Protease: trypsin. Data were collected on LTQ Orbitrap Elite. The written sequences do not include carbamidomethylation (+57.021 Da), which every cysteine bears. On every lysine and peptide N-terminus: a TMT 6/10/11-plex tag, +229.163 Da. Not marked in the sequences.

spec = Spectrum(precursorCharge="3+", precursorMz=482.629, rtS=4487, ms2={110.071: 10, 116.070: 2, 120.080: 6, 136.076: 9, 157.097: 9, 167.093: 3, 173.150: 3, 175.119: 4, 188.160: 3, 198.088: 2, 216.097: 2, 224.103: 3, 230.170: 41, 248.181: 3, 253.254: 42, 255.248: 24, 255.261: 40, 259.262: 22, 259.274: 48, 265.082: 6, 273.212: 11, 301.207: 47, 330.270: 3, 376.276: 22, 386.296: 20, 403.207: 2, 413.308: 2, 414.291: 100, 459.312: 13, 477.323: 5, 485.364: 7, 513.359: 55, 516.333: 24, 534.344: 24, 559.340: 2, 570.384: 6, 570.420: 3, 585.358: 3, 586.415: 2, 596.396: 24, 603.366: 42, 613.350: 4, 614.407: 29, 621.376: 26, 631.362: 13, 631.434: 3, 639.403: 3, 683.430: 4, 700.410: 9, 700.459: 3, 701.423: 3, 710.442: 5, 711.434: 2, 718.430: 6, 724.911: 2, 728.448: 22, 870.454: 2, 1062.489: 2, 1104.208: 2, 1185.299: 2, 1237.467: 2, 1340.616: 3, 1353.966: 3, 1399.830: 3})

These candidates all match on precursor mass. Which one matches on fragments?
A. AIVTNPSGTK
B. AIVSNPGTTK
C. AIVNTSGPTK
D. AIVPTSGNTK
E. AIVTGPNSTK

A, which is AIVTNPSGTK.

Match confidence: firm
Peak annotations: 198.088 int(TN-H2O) | 216.097 int(TN) | 230.170 cleaved tag | 273.212 a1+ | 301.207 b1+ | 376.276 y1+ | 386.296 a2+ | 414.291 b2+ | 459.312 y2-H2O+ | 477.323 y2+ | 485.364 a3+ | 513.359 b3+ | 516.333 y3-H2O+ | 534.344 y3+ | 586.415 a4+ | 596.396 b4-H2O+ | 603.366 y4-H2O+ | 614.407 b4+ | 621.376 y4+ | 700.459 a5+ | 710.442 b5-H2O+ | 718.430 y5+ | 728.448 b5+